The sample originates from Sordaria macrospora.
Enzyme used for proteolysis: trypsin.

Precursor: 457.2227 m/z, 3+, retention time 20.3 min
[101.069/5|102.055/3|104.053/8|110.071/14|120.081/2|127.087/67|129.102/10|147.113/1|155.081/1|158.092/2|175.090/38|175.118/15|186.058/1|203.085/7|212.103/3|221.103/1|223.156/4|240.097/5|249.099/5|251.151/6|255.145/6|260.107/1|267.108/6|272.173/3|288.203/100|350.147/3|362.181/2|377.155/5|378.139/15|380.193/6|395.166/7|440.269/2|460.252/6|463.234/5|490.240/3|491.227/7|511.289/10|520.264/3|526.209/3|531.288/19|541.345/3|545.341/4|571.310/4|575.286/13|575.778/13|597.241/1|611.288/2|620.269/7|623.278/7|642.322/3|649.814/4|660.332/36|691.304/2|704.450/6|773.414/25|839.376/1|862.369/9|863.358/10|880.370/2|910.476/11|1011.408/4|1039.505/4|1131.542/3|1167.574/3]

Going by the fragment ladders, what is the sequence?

Precursor record: m/z 457.2227 | charge 3+ | neutral mass 1368.646 Da.

y series read C-terminus first; origin at water plus a proton (19.018):
y1 175.118: +156.100 = R
y2 288.203: +113.085 = L/I
y4 460.252: +172.049 = a gap consistent with D + G
y5 531.288: +71.036 = A
y6 660.332: +129.044 = E
y7 773.414: +113.082 = L/I
y8 910.476: +137.062 = H
y9 1039.505: +129.029 = E
y10 1167.574: +128.069 = Q
From: last y ion; to: whole peptide (MH+); difference: 202.08 = a gap consistent with A + M, or T + T

b ions read from the N-terminal end; the starting point is a proton (1.007):
b2 203.085: +202.078 = a gap consistent with A + M, or D + S, or T + T
b? 597.241: +394.156 = residues left unassigned
b? 839.376: +242.135 = a gap consistent with E + L/I, or K + N

These steps get as far as <gap 202.078>QEHLEA<gap 172.049>LR, leaving the gaps open. L = Leu or Ile.

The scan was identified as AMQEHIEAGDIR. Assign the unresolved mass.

202.078 Da is AM, whose residues add up to 202.078.
172.049 Da is GD, whose residues add up to 172.048.
Whole peptide: calculated 1368.646 Da, measured 1368.646.

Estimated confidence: 99%
Fragment assignments:
mz,ion
288.203,y2
175.090,a2
660.332,y6
773.414,y7
531.288,y5
175.118,y1
110.071,H immonium
575.778,y10-NH3++
575.286,y10-H2O++
910.476,y8
104.053,M immonium
395.166,int QEH
203.085,b2
267.108,int EH
460.252,y4
251.151,int HI
380.193,int EHI
249.099,int EH-H2O
377.155,int QEH-H2O
101.069,Q immonium
223.156,int HI-CO
649.814,y11++
1039.505,y9
520.264,y9++
526.209,int MQEH
642.322,y6-H2O
1167.574,y10
102.055,E immonium
158.092,y1-NH3
362.181,int EHI-H2O
260.107,int MQ
839.376,b7
597.241,b5